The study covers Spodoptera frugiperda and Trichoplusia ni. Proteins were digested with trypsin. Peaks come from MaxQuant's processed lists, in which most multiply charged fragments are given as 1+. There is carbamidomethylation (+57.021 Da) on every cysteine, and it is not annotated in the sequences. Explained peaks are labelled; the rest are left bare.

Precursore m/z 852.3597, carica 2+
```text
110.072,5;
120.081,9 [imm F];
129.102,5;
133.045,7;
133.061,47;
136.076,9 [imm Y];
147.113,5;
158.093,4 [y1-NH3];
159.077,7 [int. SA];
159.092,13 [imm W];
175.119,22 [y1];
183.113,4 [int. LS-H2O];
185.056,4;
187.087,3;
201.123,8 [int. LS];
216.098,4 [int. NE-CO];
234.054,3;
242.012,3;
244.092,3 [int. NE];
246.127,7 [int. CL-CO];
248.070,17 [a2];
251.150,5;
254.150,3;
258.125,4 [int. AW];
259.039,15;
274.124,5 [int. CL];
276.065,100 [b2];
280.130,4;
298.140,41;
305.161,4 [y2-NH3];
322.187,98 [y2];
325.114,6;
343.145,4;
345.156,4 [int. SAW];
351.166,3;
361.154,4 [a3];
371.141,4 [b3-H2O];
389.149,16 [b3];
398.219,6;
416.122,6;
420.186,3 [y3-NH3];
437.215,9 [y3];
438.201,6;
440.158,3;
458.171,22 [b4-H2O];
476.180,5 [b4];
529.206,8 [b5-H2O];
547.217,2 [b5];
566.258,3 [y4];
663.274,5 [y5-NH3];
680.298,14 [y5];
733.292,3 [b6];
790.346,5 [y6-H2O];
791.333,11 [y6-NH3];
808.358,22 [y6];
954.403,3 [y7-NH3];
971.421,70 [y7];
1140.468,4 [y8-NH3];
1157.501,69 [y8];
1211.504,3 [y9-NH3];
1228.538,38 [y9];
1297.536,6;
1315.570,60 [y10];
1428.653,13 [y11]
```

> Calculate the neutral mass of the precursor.
The value is 1702.705 Da, the product of (m/z − 1.00728) and 2.

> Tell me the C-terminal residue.
R, that is, arginine.

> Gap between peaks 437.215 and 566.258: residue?
Gap of 129.043 observed, consistent with residue mass 129.043 for glutamate (E).

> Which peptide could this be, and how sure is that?
1. DCLSAWYQNEDFR: near certain, 99%

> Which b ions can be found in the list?
b2, b3, b4, b5 and b6.

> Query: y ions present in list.
y1, y2, y3, y4, y5, y6, y7, y8, y9, y10 and y11.

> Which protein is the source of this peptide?
COX assembly mitochondrial protein (LOC118281831, A0A2H1VXG6, Spodoptera frugiperda), residues 79 to 91.